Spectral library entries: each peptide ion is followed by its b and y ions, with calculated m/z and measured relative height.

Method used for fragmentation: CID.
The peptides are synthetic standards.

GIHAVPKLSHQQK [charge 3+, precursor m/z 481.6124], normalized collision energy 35
270.65	3	y4²⁺
308.17	20	b3
314.16	8	y5²⁺
370.71	20	y6²⁺
379.21	10	b4
408.76	5	b8²⁺
434.75	3	y7²⁺
452.27	8	b9²⁺
520.80	5	b10²⁺
532.81	20	y9²⁺
540.29	8	y4
568.33	100	y10²⁺
575.33	5	b6
584.83	5	b11²⁺
627.32	20	y5
636.86	45	y11²⁺
648.86	10	b12²⁺
740.40	10	y6
965.55	3	y8

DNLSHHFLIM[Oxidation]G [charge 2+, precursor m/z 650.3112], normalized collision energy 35
223.07	13	y2
230.08	3	b2
336.16	15	y3
343.16	1	b3
426.19	3	b7²⁺
430.19	1	b4
449.24	3	y4
482.74	16	b8²⁺
535.78	5	y9²⁺
539.28	35	b9²⁺
567.25	3	b5
592.80	15	y10²⁺
596.31	6	y5
612.80	100	b10²⁺
704.31	7	b6
733.37	4	y6
851.38	14	b7
870.43	5	y7
957.46	10	y8
964.46	37	b8
1070.55	2	y9
1077.55	49	b9

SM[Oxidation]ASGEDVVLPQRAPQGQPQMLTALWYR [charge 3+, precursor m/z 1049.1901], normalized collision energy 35
524.26	2	y3
579.21	1	b6
637.35	2	y4
639.84	4	y10²⁺
694.23	2	b7
708.38	3	y5
729.36	3	b14²⁺
732.38	1	y12²⁺
793.30	4	b8
809.43	4	y6
841.91	3	b16²⁺
844.93	10	y14²⁺
870.42	2	b17²⁺
880.45	5	y15²⁺
892.37	8	b9
922.51	4	y7
934.45	15	b18²⁺
958.50	6	y16²⁺
982.98	2	b19²⁺
1005.46	15	b10
1022.53	7	y17²⁺
1071.06	100	y18²⁺
1112.53	3	b21²⁺
1127.60	39	y19²⁺
1169.07	3	b22²⁺
1177.13	26	y20²⁺
1181.61	2	y9
1219.59	2	b23²⁺
1226.67	4	y21²⁺
1230.57	2	b12
1255.11	10	b24²⁺
1278.67	18	y10
1284.18	4	y22²⁺
1311.65	2	b25²⁺
1348.70	3	y23²⁺
1377.21	8	y24²⁺
1386.67	2	b13
1404.69	3	b26²⁺
1406.72	2	y11
1420.73	9	y25²⁺
1456.25	11	y26²⁺
1457.71	6	b14
1463.75	3	y12
1486.23	1	b27²⁺
1867.90	1	b18

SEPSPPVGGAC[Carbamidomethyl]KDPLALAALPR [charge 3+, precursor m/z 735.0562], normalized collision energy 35
456.29	2	y4
461.30	3	y9²⁺
527.33	3	y5
640.41	3	y6
641.79	3	b13²⁺
662.87	100	y12²⁺
690.32	1	b14²⁺
694.34	1	b7
698.39	1	y13²⁺
711.45	2	y7
726.90	3	y14²⁺
782.38	3	b16²⁺
824.54	1	y8
838.92	2	b17²⁺
853.47	1	y17²⁺
874.44	3	b18²⁺
902.00	11	y18²⁺
909.96	2	b19²⁺
921.59	4	y9
945.52	3	y19²⁺
966.50	1	b20²⁺
994.04	29	y20²⁺
1282.57	1	b13

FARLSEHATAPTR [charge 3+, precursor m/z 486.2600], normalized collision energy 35
175.12	2	y1
373.22	19	y3
375.21	1	b3
377.20	6	y7²⁺
421.22	100	b7²⁺
444.26	18	y4
456.74	64	b8²⁺
507.26	18	b9²⁺
541.78	1	y10²⁺
542.78	12	b10²⁺
545.30	60	y5
575.33	3	b5
616.34	39	y6
619.83	1	y11²⁺
641.83	1	b12²⁺
704.37	25	b6
841.43	7	b7

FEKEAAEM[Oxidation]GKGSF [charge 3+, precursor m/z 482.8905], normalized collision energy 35
166.09	22	y1
253.12	3	y2
277.12	18	b2
303.15	1	b5²⁺
310.14	1	y3
321.65	15	y6²⁺
338.67	11	b6²⁺
386.17	14	y7²⁺
403.19	26	b7²⁺
405.21	3	b3
421.69	14	y8²⁺
438.23	4	y4
457.21	31	y9²⁺
476.71	5	b8²⁺
495.26	36	y5
505.22	1	b9²⁺
521.73	3	y10²⁺
534.26	8	b4
569.27	9	b10²⁺
585.78	59	y11²⁺
597.78	5	b11²⁺
605.29	11	b5
641.29	100	b12²⁺
642.29	54	y6
650.30	19	y12²⁺
676.33	26	b6
771.33	9	y7
805.37	11	b7

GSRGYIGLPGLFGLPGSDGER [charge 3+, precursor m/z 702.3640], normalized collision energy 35
359.16	14	y7²⁺
361.18	2	y3
415.70	2	y8²⁺
476.21	2	y4
479.76	2	b10²⁺
517.75	6	y10²⁺
536.30	11	b11²⁺
563.24	3	y5
609.84	36	b12²⁺
620.26	5	y6
634.33	1	b6
638.35	59	b13²⁺
651.33	26	y13²⁺
694.89	44	b14²⁺
717.32	100	y7
736.38	1	y15²⁺
743.41	4	b15²⁺
771.92	3	b16²⁺
804.44	14	b8
815.44	2	b17²⁺
830.40	6	y8
872.95	2	b18²⁺
887.42	25	y9
958.51	2	b10
965.99	2	b20²⁺
1034.49	10	y10
1071.59	4	b11
1218.66	1	b12
1275.68	4	b13
1388.77	6	b14

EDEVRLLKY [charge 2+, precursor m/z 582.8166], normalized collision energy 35
182.08	7	y1
245.08	3	b2
310.18	28	y2
374.12	6	b3
396.26	7	y6²⁺
423.26	5	y3
428.23	2	b7²⁺
460.78	48	y7²⁺
473.19	1	b4
492.28	24	b8²⁺
518.30	17	y8²⁺
536.34	6	y4
629.29	7	b5
692.45	12	y5
742.37	14	b6
791.51	11	y6
855.46	100	b7
920.56	5	y7
983.55	18	b8
1035.58	1	y8

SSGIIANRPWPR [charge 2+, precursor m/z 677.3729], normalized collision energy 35
232.09	6	b3
272.17	11	y2
345.18	13	b4
400.22	1	b8²⁺
413.23	6	y6²⁺
448.75	6	b9²⁺
458.26	8	b5
505.29	9	y8²⁺
529.30	3	b6
555.30	100	y4
561.83	8	y9²⁺
590.34	13	y10²⁺
633.86	13	y11²⁺
643.34	4	b7
711.40	8	y5
799.44	53	b8
825.45	6	y6
896.49	13	b9
1009.57	7	y8
1082.57	41	b10
1179.63	16	b11

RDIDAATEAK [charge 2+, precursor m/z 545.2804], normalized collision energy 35
218.15	40	y2
272.14	7	b2
321.66	1	b6²⁺
347.19	5	y3
372.19	3	b7²⁺
385.22	4	b3
436.71	2	b8²⁺
448.24	9	y4
467.23	12	y9²⁺
472.23	4	b9²⁺
500.25	69	b4
519.28	6	y5
571.28	8	b5
590.31	54	y6
642.32	24	b6
705.34	3	y7
743.37	17	b7
818.43	6	y8
872.41	100	b8
933.45	3	y9
943.45	43	b9

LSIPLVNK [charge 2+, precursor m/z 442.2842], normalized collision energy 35
201.12	11	b2
261.16	2	y2
285.68	2	y5²⁺
314.21	5	b3
342.23	16	y6²⁺
360.22	1	y3
385.74	4	y7²⁺
473.31	1	y4
570.36	100	y5
623.41	3	b6
683.45	23	y6
737.46	1	b7
770.48	6	y7

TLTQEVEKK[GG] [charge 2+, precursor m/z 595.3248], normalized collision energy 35
215.14	12	b2
261.16	19	y1
316.19	8	b3
389.25	27	y2
437.74	4	y6²⁺
444.25	4	b4
488.26	100	y7²⁺
518.29	32	y3
544.80	6	y8²⁺
573.29	20	b5
617.36	38	y4
672.36	10	b6
746.40	41	y5
801.40	12	b7
874.46	21	y6
929.49	11	b8
975.51	41	y7

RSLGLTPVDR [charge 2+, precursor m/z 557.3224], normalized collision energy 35
175.12	31	y1
244.14	5	b2
290.15	3	y2
294.16	1	y5²⁺
357.22	1	b3
414.25	4	b4
470.27	3	b9²⁺
479.27	2	y9²⁺
486.27	11	y4
527.33	15	b5
587.31	6	y5
628.38	20	b6
700.40	2	y6
757.42	6	y7
824.50	8	b8
870.50	7	y8
939.53	100	b9
957.54	21	y9